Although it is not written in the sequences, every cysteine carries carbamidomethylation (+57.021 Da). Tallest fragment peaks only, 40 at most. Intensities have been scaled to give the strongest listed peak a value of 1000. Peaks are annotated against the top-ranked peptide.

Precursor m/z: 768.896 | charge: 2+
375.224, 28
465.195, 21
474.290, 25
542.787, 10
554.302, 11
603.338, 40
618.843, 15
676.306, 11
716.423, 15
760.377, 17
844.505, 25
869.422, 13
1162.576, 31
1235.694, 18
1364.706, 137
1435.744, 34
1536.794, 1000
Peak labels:
y3 +LDK	375.224
y4 +V	474.290
y5 +E	603.338
y6 +I	716.423
y7 +K	844.505
y11	1364.706
y12 +A	1435.744
b4	465.195
b10	1162.576
parent-NH3^2+	760.377
parent	1536.794
ID: TAEYNNKIEVLDK (confidence 99%)
Modifications: none
Molecular formula: C67H109N17O24
Share of listed intensity explained: 95%
Bond coverage: 8 of 12
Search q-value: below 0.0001
Taxon: Flavobacterium johnsoniae
Neutral mass: 1535.777 Da
Stretches of unproven order: E3-Y4, L11-K13

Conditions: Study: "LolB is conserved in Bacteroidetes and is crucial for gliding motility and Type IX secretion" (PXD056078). The sample was taken from Flavobacterium johnsoniae. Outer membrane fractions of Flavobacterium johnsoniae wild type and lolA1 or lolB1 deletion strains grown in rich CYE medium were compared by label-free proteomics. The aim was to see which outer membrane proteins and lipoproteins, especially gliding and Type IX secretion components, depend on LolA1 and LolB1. Peptides were generated by digestion with trypsin. What were the spectra measured on? timsTOF Pro.